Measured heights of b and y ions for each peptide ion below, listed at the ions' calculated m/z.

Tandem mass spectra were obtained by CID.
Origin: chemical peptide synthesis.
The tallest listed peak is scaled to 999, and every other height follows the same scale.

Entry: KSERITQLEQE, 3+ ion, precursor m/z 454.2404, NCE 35
1) 607.330  999 [b10^2]
2) 543.301  370 [b9^2]
3) 478.780  160 [b8^2]
4) 405.162  80 [y3]
5) 148.060  60 [y1]
6) 422.238  40 [b7^2]
7) 276.119  30 [y2]
8) 616.810  20 [y10^2]

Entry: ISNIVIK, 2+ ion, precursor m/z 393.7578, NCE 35
1) 673.424  999 [y6]
2) 586.392  839 [y5]
3) 201.123  260 [b2]
4) 359.265  140 [y3]
5) 147.113  100 [y1]
6) 260.197  90 [y2]
7) 472.349  90 [y4]
8) 640.403  90 [b6]
9) 527.319  80 [b5]
10) 315.166  40 [b3]
11) 337.216  40 [y6^2]
12) 428.250  40 [b4]
13) 293.700  30 [y5^2]

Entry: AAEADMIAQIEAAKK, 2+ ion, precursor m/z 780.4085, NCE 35
1) 858.504  999 [y8]
2) 971.588  460 [y9]
3) 1102.629  280 [y10]
4) 644.850  270 [y12^2]
5) 709.371  250 [y13^2]
6) 1217.656  200 [y11]
7) 659.409  190 [y6]
8) 702.313  180 [b7]
9) 589.229  160 [b6]
10) 546.325  150 [y5]
11) 417.282  120 [y4]
12) 1014.492  100 [b10]
13) 458.188  90 [b5]
14) 609.332  90 [y11^2]
15) 744.890  90 [y14^2]
16) 787.467  80 [y7]
17) 1285.609  80 [b13]
18) 1288.693  80 [y12]
19) 551.818  70 [y10^2]
20) 901.408  70 [b9]
21) 1143.535  70 [b11]
22) 275.208  40 [y2]
23) 1214.572  40 [b12]
24) 1413.704  40 [b14]
25) 272.124  30 [b3]
26) 343.161  30 [b4]
27) 346.245  30 [y3]
28) 707.356  30 [b14^2]
29) 394.237  20 [y7^2]
30) 429.756  10 [y8^2]
31) 773.350  10 [b8]
32) 1417.736  10 [y13]

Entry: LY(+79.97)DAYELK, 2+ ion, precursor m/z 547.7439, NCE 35
1) 738.367  999 [y6]
2) 357.121  470 [b2]
3) 260.197  430 [y2]
4) 472.148  350 [b3]
5) 981.396  340 [y7]
6) 623.340  260 [y5]
7) 835.291  250 [b6]
8) 948.375  150 [b7]
9) 706.248  140 [b5]
10) 389.239  120 [y3]
11) 491.202  110 [y7^2]
12) 369.687  30 [y6^2]
13) 276.655  20 [y4^2]
14) 552.303  10 [y4]

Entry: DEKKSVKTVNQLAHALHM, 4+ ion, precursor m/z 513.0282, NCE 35
1) 608.297  999 [y5]
2) 634.018  999 [b17^3]
3) 617.822  473 [y11^2]
4) 408.235  421 [b7^2]
5) 602.345  421 [y16^3]
6) 629.344  368 [b11^2]
7) 471.238  263 [y4]
8) 588.299  245 [b5]
9) 679.334  228 [y6]
10) 881.994  228 [b16^2]
11) 559.647  210 [y15^3]
12) 685.886  210 [b12^2]
13) 721.404  193 [b13^2]
14) 454.915  158 [y12^3]
15) 501.267  158 [b4]
16) 567.298  158 [y10^2]
17) 304.652  140 [y5^2]
18) 458.759  140 [b8^2]
19) 400.201  123 [y3]
20) 419.898  123 [b11^3]
21) 481.272  123 [b13^3]
22) 517.764  123 [y9^2]
23) 287.117  105 [y2]
24) 550.637  105 [b15^3]
25) 681.869  88 [y12^2]
26) 687.367  88 [b6]
27) 825.452  88 [b15^2]
28) 457.593  70 [b12^3]
29) 460.742  70 [y8^2]
30) 526.958  70 [b14^3]
31) 565.314  70 [b10^2]
32) 150.058  53 [y1]
33) 245.077  53 [b2]
34) 340.171  53 [y6^2]
35) 396.713  53 [y7^2]
36) 645.359  53 [y17^3]
37) 339.198  35 [b9^3]
38) 377.212  35 [b10^3]
39) 487.938  35 [y13^3]
40) 774.919  35 [y14^2]
41) 792.419  35 [y7]
42) 815.462  35 [b7]
43) 838.967  35 [y15^2]
44) 187.090  18 [b3^2]
45) 251.137  18 [b4^2]
46) 306.175  18 [b8^3]
47) 373.172  18 [b3]
48) 412.217  18 [y11^3]
49) 508.293  18 [b9^2]
50) 731.403  18 [y13^2]

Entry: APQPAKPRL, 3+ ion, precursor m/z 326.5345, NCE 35
1) 453.780  999 [y8^2]
2) 405.253  150 [y7^2]
3) 341.224  110 [y6^2]
4) 385.256  60 [y3]
5) 169.097  30 [b2]
6) 297.156  20 [b3]
7) 465.246  20 [b5]
8) 681.441  10 [y6]

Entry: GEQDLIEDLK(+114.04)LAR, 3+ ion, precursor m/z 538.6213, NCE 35
1) 714.462  999 [y5]
2) 650.367  400 [y10^2]
3) 479.769  340 [y7^2]
4) 359.240  260 [y3]
5) 415.248  190 [y6^2]
6) 357.735  160 [y5^2]
7) 592.854  150 [y9^2]
8) 187.071  140 [b2]
9) 601.378  130 [y4]
10) 656.325  110 [b6]
11) 301.193  100 [y4^2]
12) 246.156  90 [y2]
13) 829.489  80 [y6]
14) 628.312  70 [b10^2]
15) 315.130  50 [b3]
16) 785.368  50 [b7]
17) 958.532  50 [y7]
18) 175.119  40 [y1]
19) 900.395  40 [b8]
20) 430.157  30 [b4]
21) 543.241  20 [b5]
22) 1013.479  20 [b9]
23) 684.854  10 [b11^2]
24) 720.372  10 [b12^2]

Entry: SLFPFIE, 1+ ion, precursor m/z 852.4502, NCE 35
1) 505.266  999 [y4]
2) 705.397  859 [b6]
3) 652.334  250 [y5]
4) 592.313  80 [b5]
5) 261.145  30 [y2]
6) 445.245  20 [b4]

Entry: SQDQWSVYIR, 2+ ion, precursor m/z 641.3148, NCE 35
1) 451.266  999 [y3]
2) 1066.532  839 [y8]
3) 823.446  629 [y6]
4) 550.335  280 [y4]
5) 637.367  270 [y5]
6) 216.098  220 [b2]
7) 459.183  210 [b4]
8) 831.363  210 [b7]
9) 951.505  210 [y7]
10) 288.203  190 [y2]
11) 1107.510  190 [b9]
12) 331.125  140 [b3]
13) 994.427  100 [b8]
14) 732.295  90 [b6]
15) 597.799  70 [y9^2]
16) 476.256  20 [y7^2]
17) 533.769  20 [y8^2]

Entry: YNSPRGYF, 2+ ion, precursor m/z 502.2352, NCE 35
1) 726.357  999 [y6]
2) 278.114  789 [b2]
3) 639.325  350 [y5]
4) 838.384  190 [b7]
5) 365.146  150 [b3]
6) 166.086  140 [y1]
7) 419.696  140 [b7^2]
8) 840.400  120 [y7]
9) 420.704  100 [y7^2]
10) 329.150  50 [y2]
11) 338.164  40 [b6^2]
12) 363.682  40 [y6^2]
13) 320.166  20 [y5^2]
14) 386.171  20 [y3]
15) 542.272  20 [y4]
16) 618.299  20 [b5]
17) 675.321  20 [b6]
18) 462.198  10 [b4]